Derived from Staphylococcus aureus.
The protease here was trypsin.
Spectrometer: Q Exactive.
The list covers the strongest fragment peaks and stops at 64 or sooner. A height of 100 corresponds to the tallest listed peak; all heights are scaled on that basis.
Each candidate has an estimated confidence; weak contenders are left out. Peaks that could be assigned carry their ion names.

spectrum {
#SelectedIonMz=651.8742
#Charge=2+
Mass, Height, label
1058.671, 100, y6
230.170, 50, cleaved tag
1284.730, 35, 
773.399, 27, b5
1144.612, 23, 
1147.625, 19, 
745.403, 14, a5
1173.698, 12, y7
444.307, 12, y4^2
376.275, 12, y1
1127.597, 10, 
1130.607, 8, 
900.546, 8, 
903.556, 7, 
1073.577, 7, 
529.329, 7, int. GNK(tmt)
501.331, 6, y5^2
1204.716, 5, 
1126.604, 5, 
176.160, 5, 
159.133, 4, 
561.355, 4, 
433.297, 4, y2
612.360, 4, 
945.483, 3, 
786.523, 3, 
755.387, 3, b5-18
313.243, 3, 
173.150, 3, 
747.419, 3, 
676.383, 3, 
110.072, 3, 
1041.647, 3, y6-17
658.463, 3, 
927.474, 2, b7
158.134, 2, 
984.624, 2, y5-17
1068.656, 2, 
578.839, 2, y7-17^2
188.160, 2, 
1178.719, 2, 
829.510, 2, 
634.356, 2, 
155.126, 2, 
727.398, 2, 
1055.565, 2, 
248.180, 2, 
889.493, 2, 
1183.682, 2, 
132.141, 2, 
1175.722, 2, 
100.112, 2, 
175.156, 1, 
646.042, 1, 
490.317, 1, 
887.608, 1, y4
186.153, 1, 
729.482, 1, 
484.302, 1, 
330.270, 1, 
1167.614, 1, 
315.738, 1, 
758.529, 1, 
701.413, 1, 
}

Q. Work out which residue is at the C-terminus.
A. K, that is, lysine.

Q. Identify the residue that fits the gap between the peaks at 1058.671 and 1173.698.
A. With a residue mass of 115.027, aspartate (D) matches the gap of 115.027.

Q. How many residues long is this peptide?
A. Peptide length = 8 residues.

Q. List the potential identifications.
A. EDGNK(tmt)PGK(tmt)
Assignment confidence: almost certain
Close rivals: n/a

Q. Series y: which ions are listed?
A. y1, y2, y4, y5, y6 and y7.

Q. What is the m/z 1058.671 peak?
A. At m/z 1058.671 the ion is y6, which denotes the last 6 residues (GNKPGK), charge 1+.